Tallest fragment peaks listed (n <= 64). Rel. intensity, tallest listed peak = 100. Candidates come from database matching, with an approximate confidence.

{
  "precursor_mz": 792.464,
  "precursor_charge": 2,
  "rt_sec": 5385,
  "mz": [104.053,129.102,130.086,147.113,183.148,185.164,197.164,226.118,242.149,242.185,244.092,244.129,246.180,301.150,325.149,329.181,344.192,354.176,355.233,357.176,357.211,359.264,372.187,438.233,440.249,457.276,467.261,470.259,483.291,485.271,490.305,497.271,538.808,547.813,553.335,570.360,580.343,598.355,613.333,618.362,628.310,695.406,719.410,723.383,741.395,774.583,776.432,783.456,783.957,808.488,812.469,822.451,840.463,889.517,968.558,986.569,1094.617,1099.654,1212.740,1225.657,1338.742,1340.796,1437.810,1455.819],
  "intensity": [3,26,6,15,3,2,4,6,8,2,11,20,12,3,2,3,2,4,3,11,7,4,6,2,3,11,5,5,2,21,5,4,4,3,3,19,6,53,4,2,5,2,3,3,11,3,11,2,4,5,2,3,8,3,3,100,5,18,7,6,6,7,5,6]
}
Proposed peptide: KDGALLPIGTQMLVK
Certainty: 99%
Modifications: none; Elemental formula: C71H126N18O20S; Calculated mass: 1582.9116 Da; Intensity explained: 87%; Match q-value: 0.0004; Stretches of unproven order: none
Fragment assignments: y9 986.569, b6 598.355, y1-H2O 129.102, b5 485.271, b2 244.129, a6 570.360, y10 1099.654, y1 147.113, y2 246.180, int. DGAL 357.176, y7 776.432, int. DGA 244.092, a5 457.276, int. GAL 242.149, y13 1340.796, y11 1212.740, b4 372.187, y1-NH3 130.086, b2-H2O 226.118, b6-H2O 580.343, b12 1225.657, b13 1338.742, y14 1455.819, b5-H2O 467.261, y4 490.305, int. PIGTQM 628.310, b11 1094.617, b8 808.488, b14 1437.810, int. PIGTQ 497.271, y3 359.264, b12^2 613.333, precursor-H2O^2+i 783.957, b11-H2O^2 538.808, b4-H2O 354.176, y9-H2O 968.558, int. GALL 355.233, b11^2 547.813, y6 719.410, y8 889.517, M immonium 104.053, b3 301.150, precursor-H2O^2 783.456, a4 344.192, y5 618.362, b7 695.406

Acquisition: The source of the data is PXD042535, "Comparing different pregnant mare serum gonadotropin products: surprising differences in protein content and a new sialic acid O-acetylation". Sample organism: Equus caballus. Recorded for this sample: material: pregnant mare serum gonadotropin product; product: company D. The sample was digested using trypsin. MS used: Q Exactive.